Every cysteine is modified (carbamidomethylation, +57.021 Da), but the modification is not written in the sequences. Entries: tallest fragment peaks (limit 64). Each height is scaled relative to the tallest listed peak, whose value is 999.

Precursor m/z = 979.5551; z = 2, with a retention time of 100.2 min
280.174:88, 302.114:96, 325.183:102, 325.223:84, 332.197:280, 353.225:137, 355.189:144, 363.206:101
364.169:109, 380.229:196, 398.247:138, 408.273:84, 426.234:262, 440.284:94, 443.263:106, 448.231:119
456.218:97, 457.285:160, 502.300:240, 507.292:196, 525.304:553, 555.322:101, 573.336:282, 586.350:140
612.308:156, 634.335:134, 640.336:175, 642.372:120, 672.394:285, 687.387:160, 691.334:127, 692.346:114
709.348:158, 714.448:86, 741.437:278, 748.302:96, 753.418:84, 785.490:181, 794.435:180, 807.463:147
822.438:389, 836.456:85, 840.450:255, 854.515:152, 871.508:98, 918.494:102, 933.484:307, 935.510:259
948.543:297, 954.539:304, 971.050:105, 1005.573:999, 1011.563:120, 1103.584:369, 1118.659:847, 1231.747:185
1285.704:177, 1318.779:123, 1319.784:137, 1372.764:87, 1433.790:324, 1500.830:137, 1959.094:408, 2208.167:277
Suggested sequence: GPVTAVDSILGYLVAAVGQK
Confidence: 99%
Competing matches: none found
Mods: none
Precursor mass error: +3.7 ppm
Measured neutral mass: 1957.096 Da
Peak annotations: y3 = 332.197; b5 = 426.234; y5 = 502.300; b6-H2O = 507.292; b6 = 525.304; y6 = 573.336; b7 = 640.336; y7 = 672.394; b8-H2O = 709.348; y8 = 785.490; b9-H2O = 822.438; b9 = 840.450; b10-H2O = 935.510; y9 = 948.543; parent-NH3++ = 971.050; y10 = 1005.573; y11 = 1118.659; y12 = 1231.747; y13 = 1318.779; y13 isotope = 1319.784; y14 = 1433.790

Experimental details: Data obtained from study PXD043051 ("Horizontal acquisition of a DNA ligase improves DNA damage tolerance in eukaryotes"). This sample is of Adineta vaga origin. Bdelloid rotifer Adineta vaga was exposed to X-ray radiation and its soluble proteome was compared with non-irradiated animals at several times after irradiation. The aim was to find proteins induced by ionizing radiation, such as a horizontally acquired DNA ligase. Conditions of this sample: material: whole animal soluble protein extract. The proteins had been digested by trypsin. Mass spectrometer: timsTOF Pro.